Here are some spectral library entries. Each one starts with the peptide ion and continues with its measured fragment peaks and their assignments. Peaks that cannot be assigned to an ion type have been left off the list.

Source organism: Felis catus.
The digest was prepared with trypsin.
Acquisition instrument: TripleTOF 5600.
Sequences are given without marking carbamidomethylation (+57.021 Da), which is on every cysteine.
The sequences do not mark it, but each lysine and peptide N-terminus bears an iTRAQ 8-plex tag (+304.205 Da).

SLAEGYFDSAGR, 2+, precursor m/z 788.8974
	175.120,0.23 [y1]
	305.214,0.17 [whole tag]
	390.210,1.00 [y4]
	477.333,0.11 [a2]
	505.330,0.17 [b2]
	576.366,0.28 [b3]
	705.396,0.11 [b4]
	762.416,0.15 [b5]
	872.407,0.16 [y8]
	1072.465,0.10 [y10]
	1187.611,0.10 [b8]
	1188.624,0.14 [b8 iso1]
	1274.608,0.19 [b9]
Estimated confidence: secure

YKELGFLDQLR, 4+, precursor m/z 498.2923
	136.074,0.92 [imm Y]
	175.120,0.52 [y1]
	288.207,0.24 [y2]
	305.211,1.00 [whole tag]
	318.183,0.21 [int LGF]
	416.261,0.97 [y3]
	440.279,0.50 [a1]
	468.276,0.65 [b1]
	515.312,0.48 [b3++]
	531.291,0.81 [y4]
	626.357,0.21 [y5-H2O]
	644.372,0.97 [y5]
	848.474,0.69 [y7]
	1001.625,0.48 [a3]
Estimated confidence: secure

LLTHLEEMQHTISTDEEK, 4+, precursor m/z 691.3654
	110.071,1.00 [imm H]
	372.178,0.08 [int LEE]
	385.253,0.14 [b4++]
	418.292,0.51 [b1]
	451.311,0.36 [y1]
	531.390,0.25 [b2]
	580.367,0.10 [y2]
	632.427,0.40 [b3]
	709.402,0.10 [y3]
	751.474,0.12 [b4-H2O]
	769.493,0.09 [b4]
	882.566,0.08 [b5]
	1011.601,0.18 [b6]
	1012.493,0.19 [y6]
	1140.667,0.37 [b7]
	1271.705,0.14 [b8]
	1399.766,0.12 [b9]
Estimated confidence: secure

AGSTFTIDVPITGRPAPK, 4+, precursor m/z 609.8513
	330.168,0.20 [int TID]
	376.243,0.73 [b1]
	451.319,0.13 [y1]
	502.298,0.23 [b3-H2O]
	520.313,0.13 [b3]
	548.371,0.32 [y2]
	603.339,0.51 [b4-H2O]
	621.343,0.69 [b4]
	716.465,0.18 [y4]
	750.396,0.16 [b5-H2O]
	768.430,0.29 [b5]
	851.456,0.58 [b6-H2O]
	869.478,0.18 [b6]
	1030.641,0.20 [y7]
	1097.575,0.36 [b8]
	1143.700,0.18 [y8]
	1240.765,1.00 [y9]
Estimated confidence: secure